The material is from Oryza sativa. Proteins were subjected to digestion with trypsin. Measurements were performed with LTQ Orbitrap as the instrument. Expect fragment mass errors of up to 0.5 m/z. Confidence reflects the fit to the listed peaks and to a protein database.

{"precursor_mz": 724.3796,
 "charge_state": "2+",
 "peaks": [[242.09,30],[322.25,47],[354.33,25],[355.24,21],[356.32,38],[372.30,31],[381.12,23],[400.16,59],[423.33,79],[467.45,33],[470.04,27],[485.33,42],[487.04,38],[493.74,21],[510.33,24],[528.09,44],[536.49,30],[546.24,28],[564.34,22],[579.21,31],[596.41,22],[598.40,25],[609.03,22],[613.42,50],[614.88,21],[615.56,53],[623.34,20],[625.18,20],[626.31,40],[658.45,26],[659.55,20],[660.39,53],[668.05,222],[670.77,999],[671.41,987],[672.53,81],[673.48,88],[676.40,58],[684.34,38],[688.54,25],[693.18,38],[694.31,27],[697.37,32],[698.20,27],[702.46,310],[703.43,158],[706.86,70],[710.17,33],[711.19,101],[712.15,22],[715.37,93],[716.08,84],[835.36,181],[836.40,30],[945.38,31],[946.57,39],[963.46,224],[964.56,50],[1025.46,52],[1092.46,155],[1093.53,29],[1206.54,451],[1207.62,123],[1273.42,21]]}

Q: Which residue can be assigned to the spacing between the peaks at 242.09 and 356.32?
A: The interval measures 114.23 and matches asparagine (N), residue mass 114.04.

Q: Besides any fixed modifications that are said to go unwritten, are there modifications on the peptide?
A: No, nothing to report.

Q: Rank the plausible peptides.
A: IKNEQDPSLTFR (confident, 99%)

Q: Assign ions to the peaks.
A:
1206.54 y10+
963.46 y8+
668.05 y11++
835.36 y7+
1092.46 y9+
1207.62 y10+ isotope
711.19 b6-NH3+
715.37 precursor-H2O++
716.08 precursor-NH3++
423.33 y3+
1025.46 b9+
613.42 b5+
964.56 y8+ isotope
322.25 y2+
485.33 b4+
356.32 b3+
945.38 y8-H2O+
836.40 y7+ isotope
242.09 b2+
1093.53 y9+ isotope
596.41 b5-NH3+
712.15 b6-NH3+ isotope
623.34 y5+

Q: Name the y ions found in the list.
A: y2, y3, y5, y7, y8, y9, y10 and y11.

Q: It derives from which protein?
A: Succinate dehydrogenase [ubiquinone] iron-sulfur subunit 1, mitochondrial (SDH2-1, Q9S827), residues 88 to 99; the same sequence is also encoded elsewhere (other genes: 2).

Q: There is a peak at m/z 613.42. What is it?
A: What appears at m/z 613.42 is b5+, namely the first 5 residues (IKNEQ), charge 1+.

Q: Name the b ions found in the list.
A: b2, b3, b4, b5 and b9.